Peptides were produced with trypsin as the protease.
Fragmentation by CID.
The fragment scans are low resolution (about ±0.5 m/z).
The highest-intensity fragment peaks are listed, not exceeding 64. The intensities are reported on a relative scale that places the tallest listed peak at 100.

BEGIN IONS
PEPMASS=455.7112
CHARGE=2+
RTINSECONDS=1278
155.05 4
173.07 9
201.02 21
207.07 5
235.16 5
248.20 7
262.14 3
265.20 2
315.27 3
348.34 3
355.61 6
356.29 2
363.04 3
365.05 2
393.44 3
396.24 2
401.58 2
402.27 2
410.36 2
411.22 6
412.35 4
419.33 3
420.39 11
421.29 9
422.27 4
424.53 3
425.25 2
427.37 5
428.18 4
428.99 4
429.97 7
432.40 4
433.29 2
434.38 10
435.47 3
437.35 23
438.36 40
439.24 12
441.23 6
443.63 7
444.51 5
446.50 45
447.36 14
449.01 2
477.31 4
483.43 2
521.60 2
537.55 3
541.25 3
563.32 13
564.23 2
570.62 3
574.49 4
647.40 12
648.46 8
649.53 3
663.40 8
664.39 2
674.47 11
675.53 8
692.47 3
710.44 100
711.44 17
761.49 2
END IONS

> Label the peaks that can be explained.
a2+ at 173.07, b2+ at 201.02, y2+ at 248.20, b3+ at 348.34, y7++ at 420.39, y4+ at 434.38, y4+ iso1 at 435.47, prec-H2O++ at 446.50, b4+ at 477.31, y5+ at 563.32, y5+ iso1 at 564.23, b6+ at 663.40, b6+ iso1 at 664.39, y6-H2O+ at 692.47, y6+ at 710.44, y6+ iso1 at 711.44

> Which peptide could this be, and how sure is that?
- AEFEADTK | very high, 99%

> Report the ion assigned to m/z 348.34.
At m/z 348.34: b3+, corresponding to the first 3 residues (AEF), charge 1+.